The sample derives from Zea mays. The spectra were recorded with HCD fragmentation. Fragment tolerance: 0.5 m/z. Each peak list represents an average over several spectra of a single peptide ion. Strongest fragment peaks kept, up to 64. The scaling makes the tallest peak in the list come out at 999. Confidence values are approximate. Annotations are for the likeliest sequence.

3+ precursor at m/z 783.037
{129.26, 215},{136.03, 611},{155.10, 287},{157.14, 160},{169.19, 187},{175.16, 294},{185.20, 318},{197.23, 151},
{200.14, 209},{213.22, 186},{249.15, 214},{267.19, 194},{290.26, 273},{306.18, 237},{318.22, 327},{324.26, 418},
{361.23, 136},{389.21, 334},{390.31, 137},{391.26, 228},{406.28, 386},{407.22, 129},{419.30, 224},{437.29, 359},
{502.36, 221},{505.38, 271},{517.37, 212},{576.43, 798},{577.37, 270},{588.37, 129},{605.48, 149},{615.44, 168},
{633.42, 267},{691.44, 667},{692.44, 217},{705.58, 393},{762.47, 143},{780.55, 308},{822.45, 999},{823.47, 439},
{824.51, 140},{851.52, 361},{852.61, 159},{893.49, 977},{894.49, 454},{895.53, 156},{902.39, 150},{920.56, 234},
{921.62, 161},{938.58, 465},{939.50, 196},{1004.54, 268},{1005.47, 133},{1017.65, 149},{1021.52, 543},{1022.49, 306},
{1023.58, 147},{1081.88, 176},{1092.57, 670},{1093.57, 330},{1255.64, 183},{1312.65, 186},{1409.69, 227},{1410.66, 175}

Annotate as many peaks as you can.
{"y1": 175.16, "y3": 406.28, "y4": 505.38, "y5": 576.43, "y6": 691.44, "y7": 822.45, "y8": 893.49, "y9": 1021.52, "y10": 1092.57, "y12": 1312.65, "y13": 1409.69, "y13^2": 705.58, "b2": 267.19, "b3": 324.26, "b4": 437.29, "b6": 633.42, "b7": 780.55, "b8": 851.52, "b9": 938.58, "y1-H2O": 157.14, "y3-NH3": 389.21, "y9-NH3": 1004.54, "b2-H2O": 249.15, "b3-H2O": 306.18, "b4-H2O": 419.30, "b6-H2O": 615.44, "b7-H2O": 762.47, "b9-H2O": 920.56, "b10-H2O": 1017.65, "y11 or b12": 1255.64, "immonium Y": 136.03, "y3+i": 407.22, "y5+i": 577.37, "y6+i": 692.44, "y7+i": 823.47, "b8+i": 852.61, "y8+i": 894.49, "b9-H2O+i": 921.62, "b9+i": 939.50, "y9-NH3+i": 1005.47, "y9+i": 1022.49, "y10+i": 1093.57, "y13+i": 1410.66}

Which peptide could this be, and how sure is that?
EHGLPVFASPGYAQAMDAVC[Carbamidomethyl]AR
Reliability: very strong, 99%

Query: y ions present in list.
y1, y3, y4, y5, y6, y7, y8, y9, y10, y12 and y13.

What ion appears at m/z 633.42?
m/z 633.42 = b6; the first 6 residues (EHGLPV), charge 1+.